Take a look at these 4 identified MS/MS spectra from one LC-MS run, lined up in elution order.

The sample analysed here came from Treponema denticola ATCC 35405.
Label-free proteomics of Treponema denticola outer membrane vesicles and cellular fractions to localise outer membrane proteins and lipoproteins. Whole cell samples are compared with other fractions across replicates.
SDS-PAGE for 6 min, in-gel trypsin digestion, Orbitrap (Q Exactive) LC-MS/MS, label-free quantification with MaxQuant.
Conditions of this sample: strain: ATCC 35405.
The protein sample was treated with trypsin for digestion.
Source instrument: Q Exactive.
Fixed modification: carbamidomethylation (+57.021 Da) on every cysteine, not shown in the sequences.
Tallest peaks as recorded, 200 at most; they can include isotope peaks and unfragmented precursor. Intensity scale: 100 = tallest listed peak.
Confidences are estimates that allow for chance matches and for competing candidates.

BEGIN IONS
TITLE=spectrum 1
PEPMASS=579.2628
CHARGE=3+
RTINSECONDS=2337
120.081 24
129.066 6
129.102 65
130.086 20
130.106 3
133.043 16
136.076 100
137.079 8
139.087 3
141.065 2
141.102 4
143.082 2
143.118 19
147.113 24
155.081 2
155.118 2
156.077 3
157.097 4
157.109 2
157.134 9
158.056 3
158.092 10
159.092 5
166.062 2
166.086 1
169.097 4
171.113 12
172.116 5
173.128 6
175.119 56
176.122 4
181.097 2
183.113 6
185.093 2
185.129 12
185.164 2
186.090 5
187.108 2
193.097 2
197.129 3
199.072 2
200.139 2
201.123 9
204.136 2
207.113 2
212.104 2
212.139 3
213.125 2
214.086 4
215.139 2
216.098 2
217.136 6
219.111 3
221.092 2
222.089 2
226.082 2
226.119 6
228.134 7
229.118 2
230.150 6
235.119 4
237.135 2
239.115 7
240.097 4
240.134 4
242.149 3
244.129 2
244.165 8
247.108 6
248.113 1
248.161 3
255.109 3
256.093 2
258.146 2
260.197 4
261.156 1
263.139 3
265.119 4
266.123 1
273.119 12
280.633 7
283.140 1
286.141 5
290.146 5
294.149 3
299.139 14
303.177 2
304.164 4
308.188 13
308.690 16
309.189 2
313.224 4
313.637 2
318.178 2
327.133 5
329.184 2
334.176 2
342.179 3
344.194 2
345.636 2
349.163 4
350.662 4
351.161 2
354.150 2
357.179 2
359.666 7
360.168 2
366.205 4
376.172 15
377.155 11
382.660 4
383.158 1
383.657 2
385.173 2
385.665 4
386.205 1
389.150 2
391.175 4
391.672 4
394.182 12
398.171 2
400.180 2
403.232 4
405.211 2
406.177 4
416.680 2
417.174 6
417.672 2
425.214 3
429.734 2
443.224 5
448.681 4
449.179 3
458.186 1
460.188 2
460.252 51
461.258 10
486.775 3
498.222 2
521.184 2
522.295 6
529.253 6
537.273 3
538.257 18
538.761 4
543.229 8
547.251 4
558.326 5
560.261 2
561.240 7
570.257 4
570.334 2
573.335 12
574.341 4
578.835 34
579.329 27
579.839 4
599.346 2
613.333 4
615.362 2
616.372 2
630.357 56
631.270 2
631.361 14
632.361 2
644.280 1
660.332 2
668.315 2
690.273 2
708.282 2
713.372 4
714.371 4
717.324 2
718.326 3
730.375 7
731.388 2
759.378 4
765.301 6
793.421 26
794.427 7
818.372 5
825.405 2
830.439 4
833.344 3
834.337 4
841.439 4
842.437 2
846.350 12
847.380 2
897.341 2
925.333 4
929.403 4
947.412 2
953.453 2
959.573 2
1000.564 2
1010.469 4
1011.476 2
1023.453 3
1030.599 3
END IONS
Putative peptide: QQHPSM(+15.99)GCYGIGLDR with an M+1 precursor (very high)
Monoisotopic mass: 1733.7614 Da; Protein: Proline--tRNA ligase (proS, Q73KJ8); Protein's organism: Treponema denticola
Annotation: 133.043 (imm. C(cam)); 136.076 (imm. Y); 137.079 (imm. Y isotope); 143.118 (internal GI-28); 157.097 (internal PS-28); 157.109 (y1-18); 158.092 (y1-17); 171.113 (internal GI); 175.119 (y1); 176.122 (y1 isotope); 185.093 (internal PS); 193.097 (internal YG-28); 201.123 (internal LD-28); 221.092 (internal YG); 228.134 (internal GIG); 229.118 (internal LD); 235.119 (internal HP); 239.115 (b2-18); 240.097 (b2-17); 266.123 (internal QH); 273.119 (y2-17); 280.633 (b5-18^2); 286.141 (internal GLD); 290.146 (y2); 334.176 (internal YGI); 354.150 (b6-18^2); 376.172 (b3-18); 377.155 (b3-17); 382.660 (b7-18^2); 383.158 (b7-18^2 isotope); 386.205 (y3-17); 389.150 (internal PSM(+15.99)G); 391.672 (b7^2); 394.182 (b3); 403.232 (y3); 443.224 (y4-17); 460.252 (y4); 461.258 (y4 isotope); 560.261 (b5-18); 561.240 (b5-17); 570.257 (y10-18^2); 573.335 (y5); 574.341 (y5 isotope); 613.333 (y6-17); 630.357 (y6); 631.361 (y6 isotope); 632.361 (y6 2nd isotope); 708.282 (b6-17); 718.326 (b7-64); 765.301 (b7-17); 793.421 (y7); 794.427 (y7 isotope); 925.333 (b8-17); 953.453 (y8); 1010.469 (y9); 1011.476 (y9 isotope)

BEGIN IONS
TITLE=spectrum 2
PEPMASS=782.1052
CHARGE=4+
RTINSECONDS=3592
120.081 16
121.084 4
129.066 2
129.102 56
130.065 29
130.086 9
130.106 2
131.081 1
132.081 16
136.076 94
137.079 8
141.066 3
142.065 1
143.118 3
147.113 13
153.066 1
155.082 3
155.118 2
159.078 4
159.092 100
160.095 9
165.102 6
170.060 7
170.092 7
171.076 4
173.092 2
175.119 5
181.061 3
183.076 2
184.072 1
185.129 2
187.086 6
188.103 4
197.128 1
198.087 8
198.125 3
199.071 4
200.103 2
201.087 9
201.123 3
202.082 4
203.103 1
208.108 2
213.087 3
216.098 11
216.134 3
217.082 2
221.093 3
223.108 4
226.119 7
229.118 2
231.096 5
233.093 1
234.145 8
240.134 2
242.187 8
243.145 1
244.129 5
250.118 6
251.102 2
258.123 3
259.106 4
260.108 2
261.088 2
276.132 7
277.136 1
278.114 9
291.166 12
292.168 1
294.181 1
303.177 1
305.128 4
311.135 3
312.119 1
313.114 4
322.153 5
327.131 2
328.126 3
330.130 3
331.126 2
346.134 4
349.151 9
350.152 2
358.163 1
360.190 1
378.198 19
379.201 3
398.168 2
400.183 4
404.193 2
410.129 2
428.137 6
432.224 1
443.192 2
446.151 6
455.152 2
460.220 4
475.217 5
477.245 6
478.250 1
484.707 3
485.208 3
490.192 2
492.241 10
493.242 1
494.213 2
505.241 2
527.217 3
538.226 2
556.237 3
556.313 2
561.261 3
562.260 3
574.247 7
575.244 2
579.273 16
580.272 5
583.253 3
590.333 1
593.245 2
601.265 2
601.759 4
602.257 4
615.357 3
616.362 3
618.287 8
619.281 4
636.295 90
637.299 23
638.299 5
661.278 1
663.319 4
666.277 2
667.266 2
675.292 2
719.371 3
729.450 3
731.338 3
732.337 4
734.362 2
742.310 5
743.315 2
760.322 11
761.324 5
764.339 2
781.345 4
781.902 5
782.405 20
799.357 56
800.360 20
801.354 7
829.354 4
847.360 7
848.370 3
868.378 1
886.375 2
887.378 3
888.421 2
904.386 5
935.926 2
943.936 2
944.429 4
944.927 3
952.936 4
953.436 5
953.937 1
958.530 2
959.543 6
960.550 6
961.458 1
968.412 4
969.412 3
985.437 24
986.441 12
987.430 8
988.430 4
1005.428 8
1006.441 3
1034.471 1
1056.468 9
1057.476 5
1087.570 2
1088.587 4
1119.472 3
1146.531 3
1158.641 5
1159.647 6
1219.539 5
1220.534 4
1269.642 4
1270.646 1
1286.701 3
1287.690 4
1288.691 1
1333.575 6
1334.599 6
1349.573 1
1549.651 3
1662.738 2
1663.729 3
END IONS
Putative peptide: GGTDDKWSGTNTEAELKNYAWYGSNSGSK with an M+2 precursor (very high)
Monoisotopic mass: 3122.3854 Da; Protein: Sulfatase-modifying factor enzyme-like domain-containing protein (TDE_2269, Q73KE9); Protein's organism: Treponema denticola
Annotation: 129.102 (y1-18); 130.086 (y1-17); 130.106 (y1-18 isotope); 131.081 (internal GT-28); 136.076 (imm. Y); 137.079 (imm. Y isotope); 141.066 (internal GT-18); 147.113 (y1); 159.078 (internal GT); 159.092 (imm. W); 160.095 (imm. W isotope); 173.092 (internal EA-28); 183.076 (internal EA-18); 184.072 (internal SN-18); 188.103 (a3); 198.087 (b3-18); 199.071 (internal TD-18); 201.087 (internal EA); 202.082 (internal SN); 203.103 (internal TE-28); 213.087 (internal TE-18); 216.098 (b3); 216.134 (y2-18); 217.082 (internal TD); 221.093 (internal YG); 231.096 (internal TE); 234.145 (y2); 242.187 (internal LK); 243.145 (internal KN); 244.129 (internal DK); 250.118 (internal NY-28); 258.123 (internal AW); 259.106 (internal GSN); 260.108 (internal GSN isotope); 278.114 (internal NY); 291.166 (y3); 292.168 (y3 isotope); 312.119 (internal EAE-18); 313.114 (b4-18); 322.153 (internal WY-28); 330.130 (internal EAE); 331.126 (b4); 346.134 (internal GSNS); 349.151 (internal NYA); 350.152 (internal WY); 360.190 (y4-18); 378.198 (y4); 379.201 (y4 isotope); 400.183 (y8^2); 428.137 (b5-18); 446.151 (b5); 475.217 (y5-17); 477.245 (internal KNYA); 478.250 (internal KNYA isotope); 484.707 (y9-17^2); 485.208 (y9-17^2 isotope); 492.241 (y5); 493.242 (y5 isotope); 494.213 (b10-18^2); 556.237 (b6-18); 561.261 (y6-18); 562.260 (y6-18 isotope); 574.247 (b6); 579.273 (y6); 580.272 (y6 isotope); 601.265 (y11-18^2); 601.759 (b12-18^2); 602.257 (b12-18^2 isotope); 618.287 (y7-18); 636.295 (y7); 637.299 (y7 isotope); 638.299 (y7 2nd isotope); 666.277 (b13-18^2); 731.338 (y13^2); 742.310 (b7-18); 743.315 (b7-18 isotope); 760.322 (b7); 761.324 (b7 isotope); 799.357 (y8); 800.360 (y8 isotope); 829.354 (b8-18); 847.360 (b8); 848.370 (b8 isotope); 886.375 (b9-18); 887.378 (b9-18 isotope); 904.386 (b9); 943.936 (b18-18^2); 944.429 (b18-17^2); 944.927 (b18-17^2 isotope); 952.936 (b18^2); 953.436 (b18^2 isotope); 953.937 (b18^2 2nd isotope); 968.412 (y9-17); 969.412 (y9-17 isotope); 985.437 (y9); 986.441 (y9 isotope); 1005.428 (b10); 1034.471 (b19^2); 1056.468 (y10); 1057.476 (y10 isotope); 1119.472 (b11); 1219.539 (y11); 1220.534 (y11 isotope); 1333.575 (y12); 1549.651 (b15); 1662.738 (b16); 1663.729 (b16 isotope)

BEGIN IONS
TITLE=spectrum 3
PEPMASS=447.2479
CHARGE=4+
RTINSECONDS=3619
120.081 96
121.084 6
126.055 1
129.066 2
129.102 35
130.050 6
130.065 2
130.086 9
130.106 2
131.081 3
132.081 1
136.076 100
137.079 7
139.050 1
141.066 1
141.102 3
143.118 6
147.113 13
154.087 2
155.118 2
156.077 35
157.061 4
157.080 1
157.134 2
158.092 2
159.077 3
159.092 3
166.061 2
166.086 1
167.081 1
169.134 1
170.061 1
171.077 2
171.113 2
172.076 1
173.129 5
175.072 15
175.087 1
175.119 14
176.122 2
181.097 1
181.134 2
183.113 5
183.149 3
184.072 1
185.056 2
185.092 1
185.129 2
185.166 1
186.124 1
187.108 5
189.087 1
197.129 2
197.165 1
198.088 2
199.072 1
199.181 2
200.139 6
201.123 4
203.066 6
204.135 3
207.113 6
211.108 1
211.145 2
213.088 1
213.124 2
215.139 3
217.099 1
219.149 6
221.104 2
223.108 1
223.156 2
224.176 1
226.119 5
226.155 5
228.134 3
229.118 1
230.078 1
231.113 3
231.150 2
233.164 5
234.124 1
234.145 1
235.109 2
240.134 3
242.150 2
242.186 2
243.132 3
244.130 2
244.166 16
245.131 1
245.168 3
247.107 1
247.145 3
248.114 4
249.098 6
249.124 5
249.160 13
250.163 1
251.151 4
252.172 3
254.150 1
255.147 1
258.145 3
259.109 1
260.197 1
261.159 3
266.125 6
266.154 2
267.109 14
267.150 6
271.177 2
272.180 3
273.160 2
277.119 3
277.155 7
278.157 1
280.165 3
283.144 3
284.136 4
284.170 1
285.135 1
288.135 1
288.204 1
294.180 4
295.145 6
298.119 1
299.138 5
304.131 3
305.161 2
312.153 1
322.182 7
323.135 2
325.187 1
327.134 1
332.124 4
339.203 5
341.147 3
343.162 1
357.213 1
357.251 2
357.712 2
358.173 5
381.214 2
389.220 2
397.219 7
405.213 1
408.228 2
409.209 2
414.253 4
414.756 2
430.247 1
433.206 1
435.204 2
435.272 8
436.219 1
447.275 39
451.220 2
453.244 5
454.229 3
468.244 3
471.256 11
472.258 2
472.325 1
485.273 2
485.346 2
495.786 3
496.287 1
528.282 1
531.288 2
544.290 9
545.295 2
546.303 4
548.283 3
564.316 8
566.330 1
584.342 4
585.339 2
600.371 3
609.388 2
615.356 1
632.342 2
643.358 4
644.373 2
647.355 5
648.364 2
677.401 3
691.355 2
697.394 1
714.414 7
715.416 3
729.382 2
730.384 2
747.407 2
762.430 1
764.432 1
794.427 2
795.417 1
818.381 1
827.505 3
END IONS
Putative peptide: NLKEFYYLNDKLPK with an M+1 precursor (high)
Monoisotopic mass: 1783.9509 Da; Protein: Conserved domain protein (TDE_2182, Q73KN5); Protein's organism: Treponema denticola
Annotation: 120.081 (imm. F); 121.084 (imm. F isotope); 129.102 (y1-18); 130.086 (y1-17); 136.076 (imm. Y); 137.079 (imm. Y isotope); 147.113 (y1); 200.139 (a2); 211.108 (b2-17); 226.155 (y2-18); 228.134 (b2); 244.166 (y2); 245.168 (y2 isotope); 339.203 (b3-17); 343.162 (internal LND); 357.213 (internal DKL); 357.251 (y3); 357.712 (y6^2); 358.173 (internal NDK); 405.213 (internal KEF); 414.253 (y7^2); 414.756 (y7^2 isotope); 468.244 (b4-17); 471.256 (internal LNDK); 472.258 (internal LNDK isotope); 485.273 (b4); 485.346 (y4); 495.786 (y8^2); 496.287 (y8^2 isotope); 600.371 (y5); 632.342 (b5); 697.394 (y6-17); 714.414 (y6); 715.416 (y6 isotope); 827.505 (y7)

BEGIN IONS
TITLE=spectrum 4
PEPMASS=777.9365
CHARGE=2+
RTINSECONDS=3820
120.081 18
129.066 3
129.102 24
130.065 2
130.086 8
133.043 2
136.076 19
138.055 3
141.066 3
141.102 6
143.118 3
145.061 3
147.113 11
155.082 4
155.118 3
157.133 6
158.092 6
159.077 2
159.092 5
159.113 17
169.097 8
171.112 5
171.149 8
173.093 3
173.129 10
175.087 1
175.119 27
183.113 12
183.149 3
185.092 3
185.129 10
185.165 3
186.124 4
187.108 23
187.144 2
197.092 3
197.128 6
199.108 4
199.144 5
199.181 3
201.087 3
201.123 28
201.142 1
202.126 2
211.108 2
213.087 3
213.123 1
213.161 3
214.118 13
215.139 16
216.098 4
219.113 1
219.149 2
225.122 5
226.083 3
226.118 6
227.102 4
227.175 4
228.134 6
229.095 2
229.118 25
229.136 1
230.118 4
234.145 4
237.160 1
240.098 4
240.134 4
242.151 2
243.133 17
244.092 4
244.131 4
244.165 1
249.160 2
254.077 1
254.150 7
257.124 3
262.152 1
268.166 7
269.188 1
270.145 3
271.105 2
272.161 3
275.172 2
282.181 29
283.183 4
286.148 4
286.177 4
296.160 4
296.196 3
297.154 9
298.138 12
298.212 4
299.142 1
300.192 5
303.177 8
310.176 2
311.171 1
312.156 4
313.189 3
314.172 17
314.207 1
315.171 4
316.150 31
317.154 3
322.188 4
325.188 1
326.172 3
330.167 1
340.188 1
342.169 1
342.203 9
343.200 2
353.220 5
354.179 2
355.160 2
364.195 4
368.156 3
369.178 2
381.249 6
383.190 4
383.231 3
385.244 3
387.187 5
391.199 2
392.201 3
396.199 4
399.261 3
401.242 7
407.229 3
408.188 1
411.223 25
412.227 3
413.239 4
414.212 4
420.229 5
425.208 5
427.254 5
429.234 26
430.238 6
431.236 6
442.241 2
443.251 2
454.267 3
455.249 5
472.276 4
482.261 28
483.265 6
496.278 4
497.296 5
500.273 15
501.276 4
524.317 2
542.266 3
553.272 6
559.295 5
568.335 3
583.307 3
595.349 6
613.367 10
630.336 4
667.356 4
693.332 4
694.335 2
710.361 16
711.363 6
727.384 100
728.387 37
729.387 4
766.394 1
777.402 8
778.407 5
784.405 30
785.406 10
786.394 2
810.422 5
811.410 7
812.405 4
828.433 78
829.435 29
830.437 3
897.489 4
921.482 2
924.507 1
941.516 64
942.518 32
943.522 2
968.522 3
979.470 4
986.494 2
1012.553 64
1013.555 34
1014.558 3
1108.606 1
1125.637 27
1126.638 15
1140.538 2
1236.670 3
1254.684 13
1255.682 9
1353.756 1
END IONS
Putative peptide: ISVELAITPAQQQR with an M+1 precursor (very high)
Monoisotopic mass: 1552.8573 Da; Protein: Lipoprotein (TDE_0065, Q73RM3); Protein's organism: Treponema denticola
Annotation: 141.102 (internal PA-28); 157.133 (internal LA-28); 158.092 (y1-17); 159.113 (internal SV-28); 169.097 (internal PA); 171.112 (internal TP-28); 173.129 (a2); 175.119 (y1); 183.113 (b2-18); 185.129 (internal LA); 187.108 (internal SV); 187.144 (internal IT-28); 197.128 (internal IT-18); 199.108 (internal TP); 201.123 (b2); 202.126 (b2 isotope); 211.108 (internal VE-18); 215.139 (internal IT); 225.122 (internal EL-18); 229.118 (internal VE); 243.133 (internal EL); 257.124 (internal QQ); 268.166 (internal AIT-18); 270.145 (internal TPA); 282.181 (b3-18); 283.183 (b3-18 isotope); 286.148 (y2-17); 286.177 (internal AIT); 296.160 (internal ELA-18); 297.154 (internal PAQ); 298.138 (internal SVE-18); 298.212 (internal LAI); 299.142 (internal SVE-18 isotope); 300.192 (b3); 303.177 (y2); 314.172 (internal ELA); 315.171 (internal ELA isotope); 316.150 (internal SVE); 317.154 (internal SVE isotope); 342.203 (internal VEL); 383.231 (internal AITP); 399.261 (internal LAIT); 401.242 (a4); 411.223 (b4-18); 412.227 (b4-18 isotope); 413.239 (internal VELA); 414.212 (y3-17); 427.254 (internal ELAI); 429.234 (b4); 430.238 (b4 isotope); 431.236 (y3); 542.266 (y4-17); 553.272 (internal PAQQQ); 559.295 (y4); 595.349 (b6-18); 630.336 (y5); 710.361 (y6-17); 711.363 (y6-17 isotope); 727.384 (y6); 728.387 (y6 isotope); 729.387 (y6 2nd isotope); 810.422 (y7-18); 811.410 (y7-17); 828.433 (y7); 829.435 (y7 isotope); 830.437 (y7 2nd isotope); 941.516 (y8); 942.518 (y8 isotope); 943.522 (y8 2nd isotope); 1012.553 (y9); 1013.555 (y9 isotope); 1014.558 (y9 2nd isotope); 1108.606 (y10-17); 1125.637 (y10); 1126.638 (y10 isotope); 1236.670 (y11-18); 1254.684 (y11); 1255.682 (y11 isotope); 1353.756 (y12)